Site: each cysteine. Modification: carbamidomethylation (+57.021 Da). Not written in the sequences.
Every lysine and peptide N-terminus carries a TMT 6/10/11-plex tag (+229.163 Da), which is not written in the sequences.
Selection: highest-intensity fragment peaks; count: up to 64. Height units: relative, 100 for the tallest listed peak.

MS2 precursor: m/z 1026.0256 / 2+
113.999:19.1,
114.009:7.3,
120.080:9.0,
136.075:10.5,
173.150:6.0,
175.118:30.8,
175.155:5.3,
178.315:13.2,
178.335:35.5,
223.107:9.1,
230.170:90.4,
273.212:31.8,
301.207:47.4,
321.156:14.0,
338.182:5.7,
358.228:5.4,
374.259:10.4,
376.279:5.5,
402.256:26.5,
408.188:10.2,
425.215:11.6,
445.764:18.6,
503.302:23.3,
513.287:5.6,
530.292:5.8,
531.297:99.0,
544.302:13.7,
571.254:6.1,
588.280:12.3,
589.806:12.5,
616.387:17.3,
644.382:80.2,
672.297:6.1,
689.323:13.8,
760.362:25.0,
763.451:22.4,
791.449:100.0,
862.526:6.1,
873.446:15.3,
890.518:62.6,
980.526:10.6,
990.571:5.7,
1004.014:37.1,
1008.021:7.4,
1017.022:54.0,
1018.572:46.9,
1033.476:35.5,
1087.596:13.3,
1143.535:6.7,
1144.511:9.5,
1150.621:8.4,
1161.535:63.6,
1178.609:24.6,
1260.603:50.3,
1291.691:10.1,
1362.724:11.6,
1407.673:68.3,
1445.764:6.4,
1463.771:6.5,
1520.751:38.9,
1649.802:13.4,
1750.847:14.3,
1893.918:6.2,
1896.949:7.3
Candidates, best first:
#1 ATELFVQCLATYSYR	99%
Mods: only the fixed ones
Elemental formula: C90[13C]4H144N21[15N]O27S
Calculated mass: 2050.0397 Da
Precursor mass error: -1.5 ppm
Cleavages seen: 14 of 14
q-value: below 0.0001
Species: Homo sapiens
Order not fixed by the main ion series: none
Peak annotations: imm F = 120.08 | imm Y = 136.08 | y_1 = 175.12 | intact tag = 230.17 | a_1 = 273.21 | b_1 = 301.21 | y_2-NH3 = 321.16 | y_2 = 338.18 | a_2 = 374.26 | b_2 = 402.26 | y_3-NH3 = 408.19 | y_3 = 425.22 | a_3 = 503.30 | b_3-H2O = 513.29 | b_3 = 531.30 | y_4-NH3 = 571.25 | y_4 = 588.28 | a_4 = 616.39 | b_4 = 644.38 | y_5-NH3 = 672.30 | y_5 = 689.32 | y_6 = 760.36 | a_5 = 763.45 | b_5 = 791.45 | a_6 = 862.53 | y_7 = 873.45 | b_6 = 890.52 | precursor-H2O²⁺ = 1017.02 | b_7 = 1018.57 | y_8 = 1033.48 | y_9-H2O = 1143.54 | y_9-NH3 = 1144.51 | y_9 = 1161.54 | b_8 = 1178.61 | y_10 = 1260.60 | b_9 = 1291.69 | b_10 = 1362.72 | y_11 = 1407.67 | b_11-H2O = 1445.76 | b_11 = 1463.77 | y_12 = 1520.75 | y_13 = 1649.80 | y_14 = 1750.85

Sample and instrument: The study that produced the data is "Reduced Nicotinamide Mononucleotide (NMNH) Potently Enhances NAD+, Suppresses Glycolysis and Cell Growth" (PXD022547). Taxonomy: Homo sapiens. Digestion of the proteins employed trypsin. Fragmentation was carried out by HCD, with Orbitrap Fusion Lumos as the instrument.